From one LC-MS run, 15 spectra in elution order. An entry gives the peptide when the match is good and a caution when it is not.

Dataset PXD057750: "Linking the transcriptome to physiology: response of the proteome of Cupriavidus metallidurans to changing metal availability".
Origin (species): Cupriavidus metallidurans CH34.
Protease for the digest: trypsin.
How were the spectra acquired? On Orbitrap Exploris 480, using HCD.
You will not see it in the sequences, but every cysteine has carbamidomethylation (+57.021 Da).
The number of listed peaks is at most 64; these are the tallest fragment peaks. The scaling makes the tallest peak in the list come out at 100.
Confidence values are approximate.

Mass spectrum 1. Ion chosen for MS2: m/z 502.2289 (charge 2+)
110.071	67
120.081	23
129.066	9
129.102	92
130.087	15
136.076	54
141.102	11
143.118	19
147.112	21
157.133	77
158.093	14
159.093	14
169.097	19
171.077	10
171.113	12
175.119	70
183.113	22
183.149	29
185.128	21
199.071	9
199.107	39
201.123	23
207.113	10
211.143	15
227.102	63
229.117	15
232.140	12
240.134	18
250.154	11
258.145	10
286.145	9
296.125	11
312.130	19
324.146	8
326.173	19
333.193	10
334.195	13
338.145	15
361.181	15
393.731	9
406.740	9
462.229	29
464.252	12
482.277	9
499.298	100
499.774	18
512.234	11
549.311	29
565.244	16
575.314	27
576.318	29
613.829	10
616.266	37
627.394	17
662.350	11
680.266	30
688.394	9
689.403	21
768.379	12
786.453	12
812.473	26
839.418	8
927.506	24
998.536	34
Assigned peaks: [(158.093, "y1-NH3"), (175.119, "y1"), (183.113, "a2"), (361.181, "y3"), (565.244, "y5"), (616.266, "y6-CH4SO"), (680.266, "y6")]
Proposed peptide: (pyro)-QVIDGM(ox)ADR
ID confidence: fairly confident, 90%
Other possibilities: none
Formula: C40H66N12O16S
Mass error: -0.8 ppm
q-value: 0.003
Species: Cupriavidus metallidurans
Measured neutral mass: 1002.443 Da
Order not fixed by the main ion series: Q1-I3, G5-M6, A7-D8

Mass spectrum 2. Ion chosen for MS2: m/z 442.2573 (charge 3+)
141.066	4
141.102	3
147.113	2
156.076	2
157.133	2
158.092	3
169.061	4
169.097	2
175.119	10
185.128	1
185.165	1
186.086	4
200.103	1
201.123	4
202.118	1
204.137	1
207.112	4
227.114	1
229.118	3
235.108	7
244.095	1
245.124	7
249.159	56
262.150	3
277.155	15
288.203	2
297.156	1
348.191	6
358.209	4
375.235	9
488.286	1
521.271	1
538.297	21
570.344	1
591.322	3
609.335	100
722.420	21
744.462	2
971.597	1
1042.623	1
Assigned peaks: [(147.113, "y1"), (158.092, "a2"), (169.061, "b2-NH3"), (186.086, "b2"), (570.344, "y10(2+)"), (744.462, "y6"), (971.597, "y8"), (1042.623, "y9")]
Proposed peptide: ANPAQVNELLKK
ID confidence: fairly confident, 90%
Other possibilities: none
Formula: C58H101N17O18
Mass error: -0.7 ppm
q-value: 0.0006
Species: Cupriavidus metallidurans
Measured neutral mass: 1323.750 Da
Order not fixed by the main ion series: A1-N2, Q5-V6, N7-K11

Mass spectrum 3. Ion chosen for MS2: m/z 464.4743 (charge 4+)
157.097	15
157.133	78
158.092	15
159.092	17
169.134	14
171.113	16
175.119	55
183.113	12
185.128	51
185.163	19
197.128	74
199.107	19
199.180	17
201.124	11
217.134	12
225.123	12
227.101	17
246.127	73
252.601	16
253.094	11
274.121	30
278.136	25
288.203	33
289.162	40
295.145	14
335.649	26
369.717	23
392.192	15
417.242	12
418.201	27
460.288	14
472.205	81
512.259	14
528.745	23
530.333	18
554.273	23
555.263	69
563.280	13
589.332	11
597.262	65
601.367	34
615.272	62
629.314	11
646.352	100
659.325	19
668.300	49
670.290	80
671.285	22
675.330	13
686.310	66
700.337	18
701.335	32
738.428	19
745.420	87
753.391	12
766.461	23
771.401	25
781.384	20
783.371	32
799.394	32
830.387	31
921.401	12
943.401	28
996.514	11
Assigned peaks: [(157.133, "AL-CO internal"), (158.092, "y1-NH3"), (175.119, "y1"), (185.128, "AL internal"), (201.124, "a2"), (246.127, "IC-CO internal"), (253.094, "DH internal"), (274.121, "IC internal"), (278.136, "y5(2+)"), (289.162, "y3"), (335.649, "y6(2+)"), (392.192, "y7(2+)"), (418.201, "y4"), (472.205, "y8(2+)"), (528.745, "y9(2+)"), (555.263, "y5"), (597.262, "b5-H2O"), (615.272, "b5"), (668.300, "b6-H2O"), (670.290, "y6"), (686.310, "b6"), (771.401, "a7"), (781.384, "b7-H2O"), (783.371, "y7"), (799.394, "b7"), (943.401, "y8")]
Proposed peptide: EVRDDALICIDHEGGR
ID confidence: confident, 99%
Other possibilities: none
Formula: C75H123N25O28S
Mass error: -0.5 ppm
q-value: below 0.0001
Species: Cupriavidus metallidurans
Measured neutral mass: 1853.868 Da
Order not fixed by the main ion series: E1-D5

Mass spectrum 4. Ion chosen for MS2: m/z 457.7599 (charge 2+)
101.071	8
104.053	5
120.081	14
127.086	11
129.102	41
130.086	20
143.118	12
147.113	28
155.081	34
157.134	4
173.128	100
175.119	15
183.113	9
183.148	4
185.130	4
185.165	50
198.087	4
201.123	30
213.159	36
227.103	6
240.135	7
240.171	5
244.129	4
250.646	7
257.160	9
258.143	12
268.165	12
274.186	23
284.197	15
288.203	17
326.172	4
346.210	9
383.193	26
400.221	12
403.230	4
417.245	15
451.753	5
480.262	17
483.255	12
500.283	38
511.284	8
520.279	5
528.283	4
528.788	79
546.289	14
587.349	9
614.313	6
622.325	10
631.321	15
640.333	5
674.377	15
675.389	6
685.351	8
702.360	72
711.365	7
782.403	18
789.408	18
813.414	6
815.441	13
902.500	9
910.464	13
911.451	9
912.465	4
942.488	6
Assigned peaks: [(104.053, "immonium M"), (175.119, "y1"), (185.165, "a2"), (213.159, "b2"), (250.646, "y4(2+)"), (257.160, "y2-NH3"), (274.186, "y2"), (284.197, "b3"), (326.172, "PEV internal"), (403.230, "y3"), (483.255, "y4-NH3"), (500.283, "y4"), (631.321, "y5"), (702.360, "y6"), (815.441, "y7")]
Proposed peptide: VLAMPEVR
ID confidence: confident, 99%
Other possibilities: none
Formula: C40H71N11O11S
Mass error: -0.3 ppm
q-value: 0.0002
Species: Cupriavidus metallidurans
Measured neutral mass: 913.505 Da
Order not fixed by the main ion series: none
Probable co-eluting peptide: ISLPGLDKEAAQK (3+, m/z 457.26): y1 147.113, b2 201.123, y3 346.210, y4 417.245, y5 546.289, y7 789.408

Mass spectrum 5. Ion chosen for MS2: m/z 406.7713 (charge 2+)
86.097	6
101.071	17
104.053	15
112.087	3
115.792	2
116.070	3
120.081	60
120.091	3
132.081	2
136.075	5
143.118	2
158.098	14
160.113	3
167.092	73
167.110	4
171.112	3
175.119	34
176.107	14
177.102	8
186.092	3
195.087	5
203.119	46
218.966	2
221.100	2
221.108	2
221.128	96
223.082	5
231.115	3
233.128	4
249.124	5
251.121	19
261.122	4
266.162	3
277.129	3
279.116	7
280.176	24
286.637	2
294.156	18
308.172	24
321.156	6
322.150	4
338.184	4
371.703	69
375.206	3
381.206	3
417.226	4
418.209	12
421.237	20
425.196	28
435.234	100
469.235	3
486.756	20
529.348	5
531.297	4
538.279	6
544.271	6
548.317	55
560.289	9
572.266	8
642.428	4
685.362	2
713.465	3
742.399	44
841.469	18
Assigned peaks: [(86.097, "immonium L/I"), (112.087, "immonium R-NH3"), (143.118, "a2"), (171.112, "b2"), (175.119, "y1"), (529.348, "y5"), (642.428, "y6"), (713.465, "y7")]
Proposed peptide: VALGLALR
ID confidence: fairly confident, 90%
Other possibilities: none
Formula: C37H69N11O9
Mass error: +0.1 ppm
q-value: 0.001
Species: Cupriavidus metallidurans
Measured neutral mass: 811.528 Da
Order not fixed by the main ion series: G4-L7

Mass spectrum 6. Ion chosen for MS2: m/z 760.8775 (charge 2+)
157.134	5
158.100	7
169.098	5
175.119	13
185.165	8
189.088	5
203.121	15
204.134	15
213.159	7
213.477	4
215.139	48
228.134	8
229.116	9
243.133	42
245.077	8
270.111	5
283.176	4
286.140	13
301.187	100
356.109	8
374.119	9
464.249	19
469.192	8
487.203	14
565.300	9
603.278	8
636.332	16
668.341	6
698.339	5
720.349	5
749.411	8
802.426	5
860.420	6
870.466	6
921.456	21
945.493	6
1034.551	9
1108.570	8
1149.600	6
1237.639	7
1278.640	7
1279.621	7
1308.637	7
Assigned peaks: [(204.134, "y2"), (215.139, "a2"), (229.116, "DL internal"), (243.133, "b2"), (245.077, "ED internal"), (283.176, "y3-H2O"), (286.140, "DLG internal"), (301.187, "y3"), (356.109, "EED-H2O internal"), (374.119, "EED internal"), (464.249, "y4"), (469.192, "b4-H2O"), (487.203, "b4"), (565.300, "y5"), (636.332, "y6"), (749.411, "y7"), (921.456, "y9"), (1034.551, "y10"), (1278.640, "y12")]
Proposed peptide: IEEDLGDIATYPGK
ID confidence: confident, 99%
Other possibilities: none
Formula: C67H105N15O25
Mass error: -0.1 ppm
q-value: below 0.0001
Species: Cupriavidus metallidurans
Measured neutral mass: 1519.740 Da
Order not fixed by the main ion series: I1-E2, E3-D4, G6-D7, G13-K14

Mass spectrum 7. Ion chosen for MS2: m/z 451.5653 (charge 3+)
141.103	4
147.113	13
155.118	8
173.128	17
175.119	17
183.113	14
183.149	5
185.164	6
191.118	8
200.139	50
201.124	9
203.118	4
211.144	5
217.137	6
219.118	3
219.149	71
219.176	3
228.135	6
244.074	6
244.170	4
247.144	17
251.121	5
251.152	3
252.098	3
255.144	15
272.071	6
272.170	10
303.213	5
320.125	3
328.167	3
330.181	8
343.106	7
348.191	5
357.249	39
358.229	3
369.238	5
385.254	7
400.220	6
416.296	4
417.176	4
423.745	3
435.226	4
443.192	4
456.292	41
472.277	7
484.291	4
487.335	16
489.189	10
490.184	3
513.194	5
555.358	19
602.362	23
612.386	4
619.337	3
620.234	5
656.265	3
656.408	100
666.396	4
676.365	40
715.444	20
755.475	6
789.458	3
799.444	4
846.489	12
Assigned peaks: [(175.119, "y1"), (200.139, "y3-NH3(2+)"), (244.170, "y4(2+)"), (272.071, "b2-NH3"), (303.213, "y2"), (343.106, "b3-NH3"), (358.229, "y6(2+)"), (416.296, "y3"), (423.745, "y7(2+)"), (487.335, "y4"), (489.189, "b4-H2O"), (602.362, "y5"), (620.234, "b5-H2O"), (715.444, "y6"), (846.489, "y7")]
Proposed peptide: QCAFMLDALKR
ID confidence: confident, 99%
Other possibilities: none
Formula: C58H97N17O16S2
Mass error: +0.0 ppm
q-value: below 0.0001
Species: Cupriavidus metallidurans
Measured neutral mass: 1351.674 Da
Order not fixed by the main ion series: Q1-F4
Probable co-eluting peptide: FVTVALPR (2+, m/z 451.78): b2 247.144, y2 272.170, b3 348.191, y3 385.254, y4 456.292, y5 555.358, y6 656.408, y7 755.475

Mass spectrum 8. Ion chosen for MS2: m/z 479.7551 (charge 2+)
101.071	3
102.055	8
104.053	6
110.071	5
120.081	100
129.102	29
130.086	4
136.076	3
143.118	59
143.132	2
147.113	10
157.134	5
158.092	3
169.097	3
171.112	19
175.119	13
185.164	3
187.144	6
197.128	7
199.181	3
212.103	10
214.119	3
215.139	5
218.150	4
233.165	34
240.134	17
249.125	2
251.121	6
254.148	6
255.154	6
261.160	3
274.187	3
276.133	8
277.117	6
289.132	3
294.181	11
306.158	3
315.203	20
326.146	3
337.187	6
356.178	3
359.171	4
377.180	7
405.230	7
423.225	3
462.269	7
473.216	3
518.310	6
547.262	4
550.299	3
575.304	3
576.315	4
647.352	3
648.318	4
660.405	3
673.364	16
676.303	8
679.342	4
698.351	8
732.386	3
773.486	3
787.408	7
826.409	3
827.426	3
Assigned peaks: [(102.055, "immonium E"), (120.081, "immonium F"), (233.165, "a2"), (261.160, "b2"), (276.133, "GAF internal"), (294.181, "y2"), (423.225, "y3"), (698.351, "y6")]
Proposed peptide: FLGAFEKF
ID confidence: fairly confident, 90%
Other possibilities: none
Formula: C49H67N9O11
Mass error: -0.4 ppm
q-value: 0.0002
Species: Cupriavidus metallidurans
Measured neutral mass: 957.496 Da
Order not fixed by the main ion series: F1-L2, G3-F5, K7-F8
Probable co-eluting peptide: DRFAGELEIVMR (3+, m/z 479.25): y1 175.119, y2 306.158, y3 405.230, y4 518.310, b5 547.262, y5 647.352, b6 676.303

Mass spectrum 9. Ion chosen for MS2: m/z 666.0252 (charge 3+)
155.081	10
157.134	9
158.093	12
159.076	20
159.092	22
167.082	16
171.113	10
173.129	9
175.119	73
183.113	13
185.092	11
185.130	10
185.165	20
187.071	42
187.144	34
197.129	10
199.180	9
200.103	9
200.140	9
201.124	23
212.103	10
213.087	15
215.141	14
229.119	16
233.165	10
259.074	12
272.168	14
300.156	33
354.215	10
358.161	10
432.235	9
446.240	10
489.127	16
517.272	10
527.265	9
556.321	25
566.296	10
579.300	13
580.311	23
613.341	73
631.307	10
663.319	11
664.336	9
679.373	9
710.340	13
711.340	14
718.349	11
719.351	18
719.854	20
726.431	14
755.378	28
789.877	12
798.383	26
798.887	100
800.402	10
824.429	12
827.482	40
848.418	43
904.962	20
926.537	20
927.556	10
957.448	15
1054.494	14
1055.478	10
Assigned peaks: [(158.093, "y1-NH3"), (159.092, "immonium W"), (175.119, "y1"), (200.103, "b2"), (354.215, "y3-NH3"), (556.321, "y6"), (613.341, "y7"), (711.340, "b7-NH3"), (726.431, "y8"), (827.482, "y9"), (926.537, "y10"), (957.448, "b9")]
Proposed peptide: QASVVWGDNIVTIGGGAPVR
ID confidence: fairly confident, 90%
Other possibilities: none
Formula: C88H142N26O27
Mass error: -0.0 ppm
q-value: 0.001
Species: Cupriavidus metallidurans
Measured neutral mass: 1995.054 Da
Order not fixed by the main ion series: Q1-A2, S3-N9, G15-V19

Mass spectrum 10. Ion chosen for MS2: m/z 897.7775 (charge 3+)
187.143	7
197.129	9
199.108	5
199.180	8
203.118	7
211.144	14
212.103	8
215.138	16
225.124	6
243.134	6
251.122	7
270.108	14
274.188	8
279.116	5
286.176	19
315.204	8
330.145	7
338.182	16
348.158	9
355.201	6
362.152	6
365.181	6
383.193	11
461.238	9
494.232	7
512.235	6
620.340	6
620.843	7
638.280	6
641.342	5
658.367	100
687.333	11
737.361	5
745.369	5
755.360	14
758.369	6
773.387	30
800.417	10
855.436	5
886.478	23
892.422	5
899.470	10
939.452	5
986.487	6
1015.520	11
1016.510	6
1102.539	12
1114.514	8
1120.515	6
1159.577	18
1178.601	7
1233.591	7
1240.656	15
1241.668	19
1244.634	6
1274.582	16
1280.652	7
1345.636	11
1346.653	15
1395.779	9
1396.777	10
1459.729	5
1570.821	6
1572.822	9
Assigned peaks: [(197.129, "VP internal"), (199.108, "PT internal"), (215.138, "a2"), (225.124, "b2-H2O"), (243.134, "b2"), (274.188, "y2"), (330.145, "PSY-H2O internal"), (348.158, "PSY internal"), (383.193, "b4-H2O"), (461.238, "PSYL internal"), (512.235, "b5-H2O"), (641.342, "y5-NH3"), (658.367, "y5"), (755.360, "b8-H2O"), (773.387, "y6"), (886.478, "y7"), (939.452, "b10-H2O"), (1015.520, "y8"), (1102.539, "y9"), (1120.515, "b11"), (1159.577, "y10"), (1233.591, "b12"), (1345.636, "y12")]
Proposed peptide: EIGTESGVPSYLIADGSELDPTWVR
ID confidence: confident, 99%
Other possibilities: none
Formula: C119H183N29O42
Mass error: +1.2 ppm
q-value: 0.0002
Species: Cupriavidus metallidurans
Measured neutral mass: 2690.311 Da
Order not fixed by the main ion series: E1-I2, G3-Y11, A14-D15, P21-W23, V24-R25

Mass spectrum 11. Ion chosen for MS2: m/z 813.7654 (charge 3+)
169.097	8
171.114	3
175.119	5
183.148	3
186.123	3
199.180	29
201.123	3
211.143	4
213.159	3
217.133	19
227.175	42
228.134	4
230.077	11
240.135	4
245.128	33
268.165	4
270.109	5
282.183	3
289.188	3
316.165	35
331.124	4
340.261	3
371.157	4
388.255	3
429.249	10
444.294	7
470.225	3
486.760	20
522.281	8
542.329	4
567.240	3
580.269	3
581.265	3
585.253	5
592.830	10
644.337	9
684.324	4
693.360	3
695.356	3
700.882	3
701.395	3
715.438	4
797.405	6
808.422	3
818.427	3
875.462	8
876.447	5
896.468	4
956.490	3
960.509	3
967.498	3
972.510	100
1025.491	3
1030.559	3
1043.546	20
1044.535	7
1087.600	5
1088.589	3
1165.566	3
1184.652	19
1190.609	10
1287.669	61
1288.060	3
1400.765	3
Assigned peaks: [(201.123, "y2-NH3"), (230.077, "b2"), (289.188, "y3"), (331.124, "b3"), (388.255, "y4"), (580.269, "b6-H2O"), (581.265, "b6-NH3"), (592.830, "y12(2+)"), (693.360, "b7-H2O"), (715.438, "y7"), (1087.600, "y11"), (1184.652, "y12")]
Proposed peptide: DNTPAVINMSIVPGDTVDVIVAAK
ID confidence: fairly confident, 90%
Other possibilities: none
Formula: C106H179N27O36S
Mass error: +0.7 ppm
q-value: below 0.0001
Species: Cupriavidus metallidurans
Measured neutral mass: 2438.274 Da
Order not fixed by the main ion series: D1-N2, P4-V12, G14-V17, D18-I20, A22-K24

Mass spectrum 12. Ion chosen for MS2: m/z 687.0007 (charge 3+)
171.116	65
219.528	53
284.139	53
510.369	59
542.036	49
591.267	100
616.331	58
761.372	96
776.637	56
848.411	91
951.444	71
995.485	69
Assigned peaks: [(591.267, "y5"), (761.372, "y7"), (848.411, "y8"), (951.444, "b8"), (995.485, "y9")]
Proposed peptide: AHEGWIEQLFSGLAETDR
ID confidence: fairly confident, 90%
Other possibilities: none
Formula: C91H135N25O30
Mass error: -0.2 ppm
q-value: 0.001
Species: Cupriavidus metallidurans
Measured neutral mass: 2057.980 Da
Order not fixed by the main ion series: A1-Q8, G12-L13, A14-R18

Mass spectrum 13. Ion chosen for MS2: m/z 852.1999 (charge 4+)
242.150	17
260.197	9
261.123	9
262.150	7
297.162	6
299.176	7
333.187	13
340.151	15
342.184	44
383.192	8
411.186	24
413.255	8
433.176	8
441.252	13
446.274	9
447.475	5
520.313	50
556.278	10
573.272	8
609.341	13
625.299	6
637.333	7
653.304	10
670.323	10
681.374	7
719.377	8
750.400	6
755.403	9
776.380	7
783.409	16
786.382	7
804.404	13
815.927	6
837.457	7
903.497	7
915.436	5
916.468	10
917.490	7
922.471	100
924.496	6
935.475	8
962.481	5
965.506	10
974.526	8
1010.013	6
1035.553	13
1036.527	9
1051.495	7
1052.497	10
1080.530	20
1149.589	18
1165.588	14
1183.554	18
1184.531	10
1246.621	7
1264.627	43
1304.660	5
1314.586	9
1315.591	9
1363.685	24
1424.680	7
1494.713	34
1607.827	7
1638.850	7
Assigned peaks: [(340.151, "b3"), (383.192, "a4"), (411.186, "b4"), (719.377, "y6"), (903.497, "y8"), (974.526, "y9"), (1036.527, "y21-NH3(2+)"), (1607.827, "b33-NH3(2+)"), (1638.850, "y33-H2O(2+)")]
Proposed peptide: (pyro)-QVEALGQPGDILLALSTSGNSANVIAAIHAAHQR
ID confidence: tentative, 60%
Other possibilities: none
Measured neutral mass: 3404.770 Da
Probable co-eluting peptide: AM(ox)GLDSVLIITDNLDENLYLASR (3+, m/z 851.44): y2 262.150, y3 333.187, y4 446.274, y8 965.506, y9 1080.530

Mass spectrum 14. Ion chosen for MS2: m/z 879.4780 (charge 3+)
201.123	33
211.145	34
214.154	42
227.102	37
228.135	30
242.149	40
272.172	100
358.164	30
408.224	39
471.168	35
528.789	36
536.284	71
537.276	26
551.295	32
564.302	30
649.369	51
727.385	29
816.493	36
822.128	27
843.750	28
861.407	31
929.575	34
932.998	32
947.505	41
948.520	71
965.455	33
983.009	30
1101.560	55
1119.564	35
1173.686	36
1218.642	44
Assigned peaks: [(242.149, "LGA internal"), (358.164, "LDE internal"), (408.224, "y3"), (536.284, "y5"), (551.295, "b10-H2O(2+)"), (649.369, "y6"), (947.505, "b8"), (948.520, "y8"), (1101.560, "b10-H2O"), (1119.564, "b10"), (1218.642, "b11")]
Proposed peptide: RVLTFSNEATVLDEIWLLGANFK
ID confidence: fairly confident, 90%
Other possibilities: none
Formula: C122H190N30O35
Mass error: +4.2 ppm
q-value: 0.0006
Species: Cupriavidus metallidurans
Measured neutral mass: 2635.412 Da
Order not fixed by the main ion series: R1-E8, A9-T10, L12-I15, W16-L17, G19-A20, N21-K23

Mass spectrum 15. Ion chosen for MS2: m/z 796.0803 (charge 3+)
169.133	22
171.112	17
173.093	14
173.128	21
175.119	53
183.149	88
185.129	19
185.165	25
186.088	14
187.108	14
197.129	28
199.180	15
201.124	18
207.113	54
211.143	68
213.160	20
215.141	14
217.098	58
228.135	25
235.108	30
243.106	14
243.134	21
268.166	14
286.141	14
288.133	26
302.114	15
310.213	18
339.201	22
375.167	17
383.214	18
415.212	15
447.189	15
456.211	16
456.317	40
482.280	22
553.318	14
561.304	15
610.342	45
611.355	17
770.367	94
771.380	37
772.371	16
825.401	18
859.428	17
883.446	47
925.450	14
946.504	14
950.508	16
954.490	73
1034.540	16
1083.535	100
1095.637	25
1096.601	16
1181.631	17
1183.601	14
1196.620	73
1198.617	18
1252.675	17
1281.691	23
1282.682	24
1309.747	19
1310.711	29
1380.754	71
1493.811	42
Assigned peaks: [(171.112, "AV internal"), (173.093, "AT internal"), (173.128, "TV-CO internal"), (175.119, "y1"), (185.129, "LA internal"), (185.165, "VL-CO internal"), (186.088, "AN internal"), (201.124, "TV internal"), (207.113, "a2"), (213.160, "VL internal"), (217.098, "b2-H2O"), (228.135, "GAV internal"), (235.108, "b2"), (243.134, "IE internal"), (288.133, "b3-H2O"), (383.214, "y3"), (482.280, "y4"), (553.318, "y5"), (610.342, "y6"), (770.367, "y7"), (883.446, "y8"), (954.490, "y9"), (1083.535, "y10"), (1196.620, "y11"), (1380.754, "y13"), (1493.811, "y14")]
Proposed peptide: FSANSDATVLALIEALCGAVAHR
ID confidence: confident, 99%
Other possibilities: none
Formula: C103H168N30O33S
Mass error: +3.3 ppm
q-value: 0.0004
Species: Cupriavidus metallidurans
Measured neutral mass: 2385.219 Da
Order not fixed by the main ion series: F1-S2, A3-V9, A11-L12, A21-H22